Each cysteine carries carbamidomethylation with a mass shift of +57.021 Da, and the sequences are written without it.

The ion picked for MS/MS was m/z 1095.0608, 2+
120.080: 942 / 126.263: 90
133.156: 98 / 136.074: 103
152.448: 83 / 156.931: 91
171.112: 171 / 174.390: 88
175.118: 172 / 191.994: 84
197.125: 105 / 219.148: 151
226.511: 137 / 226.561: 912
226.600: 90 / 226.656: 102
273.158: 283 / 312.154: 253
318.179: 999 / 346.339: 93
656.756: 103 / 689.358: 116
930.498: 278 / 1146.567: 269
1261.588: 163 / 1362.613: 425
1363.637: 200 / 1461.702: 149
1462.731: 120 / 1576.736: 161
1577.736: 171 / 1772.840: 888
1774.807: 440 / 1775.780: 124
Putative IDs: {"GLFVPVDVTDTDQITNAVER": 0.99}
Mods: none | Error: +2.7 ppm | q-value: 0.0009 | Measured neutral mass: 2188.107 Da | Residues the ladder does not order: G1-L2, P5-V6, V8-T9, T11-D12, Q13-I14, T15-E19
What each peak is: immonium F (120.080); b(2) (171.112); y(1) (175.118); internal VP (197.125); internal PVD (312.154); b(3) (318.179); y(6) (689.358); y(8) (930.498); y(10) (1146.567); y(11) (1261.588); y(13) (1461.702); y(14) (1576.736); y(14) iso1 (1577.736); y(16) (1772.840)

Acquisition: Digested with trypsin. Instrument: Orbitrap Exploris 480 (fragmentation by HCD).